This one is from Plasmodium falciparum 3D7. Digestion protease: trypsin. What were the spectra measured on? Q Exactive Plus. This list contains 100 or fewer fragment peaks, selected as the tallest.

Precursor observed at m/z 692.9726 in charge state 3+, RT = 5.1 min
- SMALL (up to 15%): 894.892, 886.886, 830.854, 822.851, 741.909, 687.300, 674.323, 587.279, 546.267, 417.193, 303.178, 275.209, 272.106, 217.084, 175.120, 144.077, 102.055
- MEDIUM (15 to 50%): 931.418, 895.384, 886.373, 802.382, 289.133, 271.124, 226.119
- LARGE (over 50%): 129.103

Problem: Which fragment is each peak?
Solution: 102.055 -> E immonium, 175.120 -> y(1), 271.124 -> b(2)-H2O, 272.106 -> b(2)-NH3, 289.133 -> b(2), 303.178 -> y(2), 417.193 -> b(3), 546.267 -> y(4), 587.279 -> y(9)++, 674.323 -> y(5), 687.300 -> precursor-NH3+++, 802.382 -> y(6), 886.373 -> y(14)-NH3++, 894.892 -> y(14)++, 931.418 -> y(7)

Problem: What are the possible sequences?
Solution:
1. C[+57.0215]KQDDEQNKEQQNEQR, probability 0.99

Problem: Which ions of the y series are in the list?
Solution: y1, y2, y4, y5, y6, y7, y9 and y14.

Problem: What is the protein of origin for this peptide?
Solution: ATP-dependent 6-phosphofructokinase (PF3D7_1128300, Q8II80), residues 327 to 342.

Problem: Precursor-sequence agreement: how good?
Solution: Calculation gives m/z 692.9715, hence an error of +1.6 ppm.